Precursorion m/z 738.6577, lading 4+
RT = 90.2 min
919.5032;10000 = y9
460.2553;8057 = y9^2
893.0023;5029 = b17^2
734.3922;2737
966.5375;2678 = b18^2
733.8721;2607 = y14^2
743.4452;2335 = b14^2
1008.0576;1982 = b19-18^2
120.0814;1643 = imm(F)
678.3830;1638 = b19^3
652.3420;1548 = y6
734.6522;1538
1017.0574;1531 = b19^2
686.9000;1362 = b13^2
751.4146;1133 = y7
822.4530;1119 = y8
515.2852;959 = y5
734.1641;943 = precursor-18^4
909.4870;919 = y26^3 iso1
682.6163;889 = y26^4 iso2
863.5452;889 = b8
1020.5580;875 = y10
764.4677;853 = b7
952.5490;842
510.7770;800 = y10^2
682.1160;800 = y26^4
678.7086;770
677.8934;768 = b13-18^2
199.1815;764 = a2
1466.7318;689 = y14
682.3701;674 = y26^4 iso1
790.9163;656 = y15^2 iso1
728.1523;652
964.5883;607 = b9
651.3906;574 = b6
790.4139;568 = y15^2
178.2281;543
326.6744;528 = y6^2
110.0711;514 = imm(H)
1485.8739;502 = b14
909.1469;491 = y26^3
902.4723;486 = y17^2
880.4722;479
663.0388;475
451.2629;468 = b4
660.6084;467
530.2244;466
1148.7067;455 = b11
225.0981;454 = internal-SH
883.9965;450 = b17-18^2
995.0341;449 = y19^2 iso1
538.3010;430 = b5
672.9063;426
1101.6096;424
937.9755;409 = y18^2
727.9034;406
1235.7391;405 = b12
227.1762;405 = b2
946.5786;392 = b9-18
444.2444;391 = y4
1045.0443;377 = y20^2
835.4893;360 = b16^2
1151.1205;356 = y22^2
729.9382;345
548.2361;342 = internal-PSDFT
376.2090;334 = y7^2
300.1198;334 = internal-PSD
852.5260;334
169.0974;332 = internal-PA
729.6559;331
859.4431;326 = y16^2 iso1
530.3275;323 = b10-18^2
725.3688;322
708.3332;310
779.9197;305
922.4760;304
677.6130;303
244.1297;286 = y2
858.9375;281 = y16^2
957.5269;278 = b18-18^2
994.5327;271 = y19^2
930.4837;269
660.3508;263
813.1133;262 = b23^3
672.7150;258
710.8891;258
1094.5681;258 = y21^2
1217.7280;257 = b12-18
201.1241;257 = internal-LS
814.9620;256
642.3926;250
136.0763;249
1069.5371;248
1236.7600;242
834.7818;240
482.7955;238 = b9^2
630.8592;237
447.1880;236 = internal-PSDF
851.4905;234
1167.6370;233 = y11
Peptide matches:
  LLSHSLLVTLASHLPSDFTPAVHASLD(-18.01)K, probability 65%
  LLSHSLLVTLASHLPSDFTPAVHAS(-18.01)LDK, probability 25%
Protein: Hemoglobin subunit alpha (HBA, P01966); Position in protein: 101-128; Species: Bos taurus; Observed mass: 2950.602 Da

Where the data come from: Material from Mus musculus was analysed. Sample details: strain: MIN6; material: small extracellular vesicles from beta cells. The protein sample was treated with trypsin for digestion. Tandem mass spectra were obtained on Orbitrap Fusion Lumos by means of HCD fragmentation.